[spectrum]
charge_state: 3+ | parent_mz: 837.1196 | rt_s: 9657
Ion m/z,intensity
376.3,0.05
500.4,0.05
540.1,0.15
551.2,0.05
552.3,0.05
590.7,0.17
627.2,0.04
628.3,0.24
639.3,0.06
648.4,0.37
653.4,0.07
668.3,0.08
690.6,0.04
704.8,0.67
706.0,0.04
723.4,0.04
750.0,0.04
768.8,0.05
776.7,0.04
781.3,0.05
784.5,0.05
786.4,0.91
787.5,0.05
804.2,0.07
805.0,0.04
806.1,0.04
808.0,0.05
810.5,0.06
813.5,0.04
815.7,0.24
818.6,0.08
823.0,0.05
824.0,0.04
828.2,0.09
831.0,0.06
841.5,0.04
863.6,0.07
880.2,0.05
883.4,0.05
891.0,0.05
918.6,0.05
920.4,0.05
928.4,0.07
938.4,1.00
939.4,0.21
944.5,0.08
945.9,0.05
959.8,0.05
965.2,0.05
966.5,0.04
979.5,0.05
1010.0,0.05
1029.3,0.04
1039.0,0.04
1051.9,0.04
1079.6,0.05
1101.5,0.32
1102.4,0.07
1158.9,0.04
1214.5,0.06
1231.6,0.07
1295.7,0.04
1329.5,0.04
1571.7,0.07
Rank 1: [TMT6plex]-AQAQPIQLTDLYPGMTYTLR
ID confidence: secure
Competing matches: none
Mods: a TMT 6/10/11-plex tag on the N-terminus | Chemical formula: C110[13C]4H182N27[15N]O33S | Calculated mass: 2508.3249 Da | Mass error: +4.8 ppm | Intensity explained: 69% | Bonds covered: 10 of 19 | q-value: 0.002 | Neutral mass: 2508.337 Da
Assignments: 552.3 is y4, 653.4 is y5 +T, 938.4 is y8 +PGM, 1101.5 is y9 +Y, 551.2 is y9 2+, 1214.5 is y10 +L, 1329.5 is y11 +D, 628.3 is b4, 966.5 is b7 +PIQ, 1079.6 is b8 +L, 540.1 is b8 2+, 590.7 is b9 2+ +T, 1295.7 is b10 +D, 648.4 is b10 2+, 704.8 is b11 2+ +L, 1571.7 is b12 +Y, 786.4 is b12 2+, 863.6 is b14 2+ +PG, 979.5 is b16 2+ +MT, 828.2 is y14-NH3 2+, 810.5 is a6, 939.4 is y8 M+1, 1102.4 is y9 M+1

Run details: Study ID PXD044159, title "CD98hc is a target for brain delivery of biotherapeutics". organism=Homo sapiens. The protease here was trypsin. Precursors were fragmented using CID; instrument: Orbitrap Fusion. Fragment tolerance: 0.5 m/z.